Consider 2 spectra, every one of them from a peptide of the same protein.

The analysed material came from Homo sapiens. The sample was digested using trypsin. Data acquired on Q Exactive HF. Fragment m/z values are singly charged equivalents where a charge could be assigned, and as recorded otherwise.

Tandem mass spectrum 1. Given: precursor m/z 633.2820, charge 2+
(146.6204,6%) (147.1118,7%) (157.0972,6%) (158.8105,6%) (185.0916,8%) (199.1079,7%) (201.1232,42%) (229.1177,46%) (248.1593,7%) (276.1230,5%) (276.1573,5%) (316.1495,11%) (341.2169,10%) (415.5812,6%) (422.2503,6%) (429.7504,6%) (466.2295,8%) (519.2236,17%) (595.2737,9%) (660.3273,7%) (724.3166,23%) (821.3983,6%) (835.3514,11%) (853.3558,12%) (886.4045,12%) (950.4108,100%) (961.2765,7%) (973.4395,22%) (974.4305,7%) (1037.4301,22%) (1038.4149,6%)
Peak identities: 147.11 -> y1; 248.16 -> y2; 466.23 -> y4; 595.27 -> y5; 724.32 -> y6; 853.36 -> y7; 950.41 -> y8; 1037.43 -> y9; 519.22 -> y9(2+); 229.12 -> b2; 316.15 -> b3; 835.35 -> y7-18; 973.44 -> y9-64; 201.12 -> a2; 157.10 -> internal SP-28; 185.09 -> internal SP
Potential peptides:
1) VESPEEEAM[Oxidation]TK, probability 99%

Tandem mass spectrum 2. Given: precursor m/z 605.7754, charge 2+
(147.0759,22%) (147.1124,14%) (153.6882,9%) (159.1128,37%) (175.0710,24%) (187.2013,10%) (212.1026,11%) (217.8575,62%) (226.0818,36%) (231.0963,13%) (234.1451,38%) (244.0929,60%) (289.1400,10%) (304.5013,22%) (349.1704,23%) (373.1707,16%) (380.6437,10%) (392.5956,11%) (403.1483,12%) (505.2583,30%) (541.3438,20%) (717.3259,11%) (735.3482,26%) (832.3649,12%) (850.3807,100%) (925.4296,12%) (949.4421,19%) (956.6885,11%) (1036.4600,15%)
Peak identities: 147.11 -> y1; 234.15 -> y2; 349.17 -> y3; 505.26 -> y5; 735.35 -> y7; 850.38 -> y8; 949.44 -> y9; 175.07 -> b2; 832.36 -> y8-18; 244.09 -> b3-18; 147.08 -> a2; 231.10 -> internal ET; 373.17 -> internal TGVD
Potential peptides:
1) SSSVDETGVDSK, probability 99%

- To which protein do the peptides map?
  Protein AHNAK2 (AHNAK2, Q8IVF2).